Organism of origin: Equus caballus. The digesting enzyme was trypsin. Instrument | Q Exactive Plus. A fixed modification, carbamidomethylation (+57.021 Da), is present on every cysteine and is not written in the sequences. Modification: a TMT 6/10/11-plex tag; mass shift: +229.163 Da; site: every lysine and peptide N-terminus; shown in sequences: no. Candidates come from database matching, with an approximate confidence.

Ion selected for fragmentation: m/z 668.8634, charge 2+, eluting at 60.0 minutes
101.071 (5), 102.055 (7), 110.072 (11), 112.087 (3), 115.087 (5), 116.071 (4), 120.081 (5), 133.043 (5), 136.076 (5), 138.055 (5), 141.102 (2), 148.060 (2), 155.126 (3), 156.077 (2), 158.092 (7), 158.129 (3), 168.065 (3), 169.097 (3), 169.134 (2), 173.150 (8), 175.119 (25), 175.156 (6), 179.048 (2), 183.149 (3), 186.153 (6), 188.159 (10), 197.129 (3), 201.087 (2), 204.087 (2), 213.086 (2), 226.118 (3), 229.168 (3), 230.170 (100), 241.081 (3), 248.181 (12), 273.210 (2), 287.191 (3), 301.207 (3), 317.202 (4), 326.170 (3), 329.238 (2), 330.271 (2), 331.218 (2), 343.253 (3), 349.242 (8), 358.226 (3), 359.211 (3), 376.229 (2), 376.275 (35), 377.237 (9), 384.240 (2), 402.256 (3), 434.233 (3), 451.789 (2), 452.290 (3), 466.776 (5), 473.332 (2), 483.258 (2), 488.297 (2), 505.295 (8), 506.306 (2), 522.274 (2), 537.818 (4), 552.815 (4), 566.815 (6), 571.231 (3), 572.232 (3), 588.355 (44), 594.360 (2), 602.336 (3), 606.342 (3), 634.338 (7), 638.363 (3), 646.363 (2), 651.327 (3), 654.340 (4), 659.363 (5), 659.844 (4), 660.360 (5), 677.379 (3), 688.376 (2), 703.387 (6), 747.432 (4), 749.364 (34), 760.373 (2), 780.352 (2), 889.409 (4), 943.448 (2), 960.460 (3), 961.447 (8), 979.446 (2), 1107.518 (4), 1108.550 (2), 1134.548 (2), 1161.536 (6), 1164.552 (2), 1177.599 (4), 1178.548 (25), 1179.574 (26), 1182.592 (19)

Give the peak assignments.
* 376.275 = y1
* 588.355 = y3
* 703.387 = y4
* 377.237 = b1
* 505.295 = b2
* 634.338 = b3
* 749.364 = b4
* 961.447 = b6
* 349.242 = a1
* 606.342 = a3
* 101.071 = immonium Q
* 102.055 = immonium E
* 120.081 = immonium F
* 230.170 = intact tag

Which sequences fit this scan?
FQEDPDK
Certainty: very likely

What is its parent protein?
Albumin (ALB, P35747), residues 150 to 156; it is shared, with other genes numbering 1.

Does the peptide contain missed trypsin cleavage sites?
None.

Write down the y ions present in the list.
y1, y3 and y4.